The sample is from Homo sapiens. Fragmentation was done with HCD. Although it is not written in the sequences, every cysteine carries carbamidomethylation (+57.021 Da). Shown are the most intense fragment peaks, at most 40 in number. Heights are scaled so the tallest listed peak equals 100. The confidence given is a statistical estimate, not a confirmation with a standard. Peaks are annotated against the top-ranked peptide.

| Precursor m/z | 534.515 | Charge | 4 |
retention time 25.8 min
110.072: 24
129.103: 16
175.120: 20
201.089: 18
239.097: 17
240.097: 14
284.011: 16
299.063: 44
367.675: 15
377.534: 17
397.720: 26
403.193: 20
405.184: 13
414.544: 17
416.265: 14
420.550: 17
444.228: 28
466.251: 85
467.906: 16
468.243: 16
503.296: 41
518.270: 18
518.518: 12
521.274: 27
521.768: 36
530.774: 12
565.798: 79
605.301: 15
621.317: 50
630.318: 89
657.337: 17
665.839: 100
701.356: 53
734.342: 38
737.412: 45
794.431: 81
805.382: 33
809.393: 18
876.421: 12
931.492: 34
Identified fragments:
110.072 imm H
175.120 y1
201.089 internal-EA
367.675 b6 2+
377.534 y11 3+
397.720 y8 2+
403.193 b7 2+
405.184 b3
416.265 y4
420.550 y12 3+
444.228 y13 3+
466.251 y9 2+
467.906 y14 3+
468.243 y14 3+ iso1
503.296 y5
518.270 b4
518.518 precursor-CH4SO 4+
521.274 y10-H2O 2+
521.768 y10-NH3 2+
565.798 y11 2+
605.301 b5
621.317 y12-H2O 2+
630.318 y12 2+
665.839 y13 2+
701.356 y14 2+
734.342 b6
737.412 y7
794.431 y8
805.382 b7
809.393 y16 2+
876.421 b8
931.492 y9
Putative peptide: M(ox)KELSEAAEAQHGPHSAVAR
Probability: 0.99
Also possible: none close
Modifications: oxidation on M1
Elemental formula: C88H143N29O31S
Share of listed intensity explained: 88%
Cleavages seen: 13 of 19
Source protein: Syntaxin-11 (STX11, O75558)
Protein positions: 107-126
Protein's organism: Homo sapiens
Stretches of unproven order: M1-E3, A10-Q11, P14-H15, A17-A19